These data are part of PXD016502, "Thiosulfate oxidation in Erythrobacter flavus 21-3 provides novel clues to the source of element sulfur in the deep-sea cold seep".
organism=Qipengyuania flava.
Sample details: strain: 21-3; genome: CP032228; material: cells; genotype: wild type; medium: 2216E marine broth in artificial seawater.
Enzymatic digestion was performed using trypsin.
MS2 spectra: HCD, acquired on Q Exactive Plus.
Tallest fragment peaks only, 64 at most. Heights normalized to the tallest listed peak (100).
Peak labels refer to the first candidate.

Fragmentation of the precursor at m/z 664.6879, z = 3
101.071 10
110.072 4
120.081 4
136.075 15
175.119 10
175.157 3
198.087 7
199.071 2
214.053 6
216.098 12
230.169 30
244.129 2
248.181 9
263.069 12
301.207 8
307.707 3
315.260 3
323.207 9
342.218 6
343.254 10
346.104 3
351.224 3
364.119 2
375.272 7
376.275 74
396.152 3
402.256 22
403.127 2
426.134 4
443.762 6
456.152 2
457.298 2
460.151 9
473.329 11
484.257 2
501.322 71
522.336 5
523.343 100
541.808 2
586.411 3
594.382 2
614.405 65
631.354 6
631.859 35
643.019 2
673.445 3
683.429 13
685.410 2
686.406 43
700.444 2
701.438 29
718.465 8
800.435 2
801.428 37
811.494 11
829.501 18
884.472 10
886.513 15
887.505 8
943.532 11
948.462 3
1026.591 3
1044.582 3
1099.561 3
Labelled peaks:
376.275: y1 +K(tmt)
523.343: y2 +F
686.406: y3 +Y
801.428: y4 +D
948.462: y5 +M(ox)
301.207: b1 +(tmt)-A
402.256: b2 +T
501.322: b3 +V
614.405: b4 +L
701.438: b5 +S
829.501: b6 +Q
886.513: b7 +G
943.532: b8 +G
1044.582: b9 +T
884.472: y5-CH4SO
1099.561: y8-CH4SO
683.429: b5-H2O
811.494: b6-H2O
1026.591: b9-H2O
473.329: a3
586.411: a4
673.445: a5
198.087: internal SQ-H2O
216.098: internal SQ
263.069: internal M(ox)D
346.104: internal TM(ox)D-H2O
364.119: internal TM(ox)D
426.134: internal M(ox)DY
101.071: immonium Q
120.081: immonium F
136.075: immonium Y
230.169: cleaved tag
Peptide call: (tmt)-ATVLSQGGTM(ox)DYFK(tmt)
Certainty: very strong
Mods: a TMT 6/10/11-plex tag on the N-terminus, oxidation on M10 and a TMT 6/10/11-plex tag on K14
Precursor mass error: -1.0 ppm
Share of listed intensity explained: 78%
Bonds covered: 13 of 13
Observed mass: 1991.042 Da
Residues the ladder does not order: none